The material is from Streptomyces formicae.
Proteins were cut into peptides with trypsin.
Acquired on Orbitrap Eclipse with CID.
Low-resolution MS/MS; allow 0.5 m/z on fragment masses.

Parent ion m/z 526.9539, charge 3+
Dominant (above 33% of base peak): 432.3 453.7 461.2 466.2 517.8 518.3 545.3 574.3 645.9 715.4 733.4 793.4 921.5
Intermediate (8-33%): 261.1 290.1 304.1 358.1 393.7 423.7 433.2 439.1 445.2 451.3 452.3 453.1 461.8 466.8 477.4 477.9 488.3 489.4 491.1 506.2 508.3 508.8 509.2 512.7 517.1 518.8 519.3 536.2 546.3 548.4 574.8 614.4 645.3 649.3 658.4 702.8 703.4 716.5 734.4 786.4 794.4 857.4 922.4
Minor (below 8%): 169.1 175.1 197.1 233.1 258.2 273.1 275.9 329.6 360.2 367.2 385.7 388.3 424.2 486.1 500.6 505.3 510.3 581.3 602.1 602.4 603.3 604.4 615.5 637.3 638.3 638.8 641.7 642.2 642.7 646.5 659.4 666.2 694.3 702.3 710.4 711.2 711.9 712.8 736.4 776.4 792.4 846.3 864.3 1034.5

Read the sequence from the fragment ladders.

The precursor ion (m/z 526.9539, charge 3+) has a neutral mass of 1577.840 Da.

In the y series, reading runs from the C-terminus and begins at water plus a proton (19.018):
y1 175.1: +156.1 = R
y2 304.1: +129.0 = E
y3 432.3: +128.2 = Q
y4 545.3: +113.0 = L/I
y5 658.4: +113.1 = L/I
y6 715.4: +57.0 = G
Delta (MH+ - last y): 863.4 = a gap, left open

b ladder from the N-terminus, baseline proton = 1.007:
b 604.4: +603.4 = a gap that may be L/I + W, after taking off the terminal +304.21 (this step gives no order)
b 733.4: +129.0 = E
b 921.5: +188.1 = a gap that may be G + M, or S + T (this step gives no order)

Given the precursor mass, the b ion at 733.4 and the y ion at 715.4 break bonds that are 131.1 apart: M

So far the sequence reads [603.4]EMGLLQER, with masses in place of the unread parts. Any L could be I.

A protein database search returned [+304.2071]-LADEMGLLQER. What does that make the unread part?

603.4 = [+304.2071]-LAD (calculated 603.355)
Calculated mass 1577.841 Da; observed 1577.840 Da.

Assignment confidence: confident
Assigned peaks:
y1 +R: 175.1
y2 +E: 304.1
y3 +Q: 432.3
y4 +L: 545.3
y5 +L: 658.4
y6 +G: 715.4
y6++: 358.1
y8++ +EM: 488.3
y10++ +AD: 581.3
b3 +[+304.2071]-LAD: 604.4
b4 +E: 733.4
b6 +MG: 921.5
b6++: 461.2
b7++ +L: 517.8
b8++ +L: 574.3
b10++ +QE: 703.4
b7-H2O++: 508.8
y7++ or b5-H2O++: 423.7
y3 iso1: 433.2
y4 iso1: 546.3
y5 iso1: 659.4
y6 iso1: 716.5
b4 iso1: 734.4
b6 iso1: 922.4